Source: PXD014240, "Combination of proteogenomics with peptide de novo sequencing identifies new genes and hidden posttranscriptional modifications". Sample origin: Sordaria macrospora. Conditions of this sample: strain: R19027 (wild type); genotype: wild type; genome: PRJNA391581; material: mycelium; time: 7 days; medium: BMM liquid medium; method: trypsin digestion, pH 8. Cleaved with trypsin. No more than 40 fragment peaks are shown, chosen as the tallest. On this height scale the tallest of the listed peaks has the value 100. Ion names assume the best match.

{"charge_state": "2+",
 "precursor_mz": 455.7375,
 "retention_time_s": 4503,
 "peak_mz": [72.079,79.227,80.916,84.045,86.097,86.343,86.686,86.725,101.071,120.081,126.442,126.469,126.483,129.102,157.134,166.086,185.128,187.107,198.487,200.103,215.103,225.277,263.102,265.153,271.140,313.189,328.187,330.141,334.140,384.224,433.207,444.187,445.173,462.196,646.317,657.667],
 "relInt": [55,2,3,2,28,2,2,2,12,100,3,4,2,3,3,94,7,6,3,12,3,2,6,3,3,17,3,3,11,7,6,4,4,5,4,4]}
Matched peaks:
- immonium V, 72.08
- immonium Q-17, 84.05
- immonium L/I, 86.10
- immonium Q, 101.07
- immonium F, 120.08
- a2, 157.13
- y1, 166.09
- b2, 185.13
- internal-DV-28, 187.11
- internal-AQ, 200.10
- internal-DV, 215.10
- internal-FD, 263.10
- y2, 265.15
- internal-AQA, 271.14
- b3, 313.19
- internal-AFD, 334.14
- b4, 384.22
- internal-AFDV, 433.21
- internal-QAFD, 462.20
- b6, 646.32
Peptide matches:
  IAQAFDVF, 95%
Modifications: none; Molecular formula: C44H63N9O12; Precursor error: +0.9 ppm; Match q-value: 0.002; Source protein: Importin N-terminal domain-containing protein (SMACR_03371, A0A8S8ZXC8); Measured neutral mass: 909.460 Da; Specificity: one end was not made by the enzyme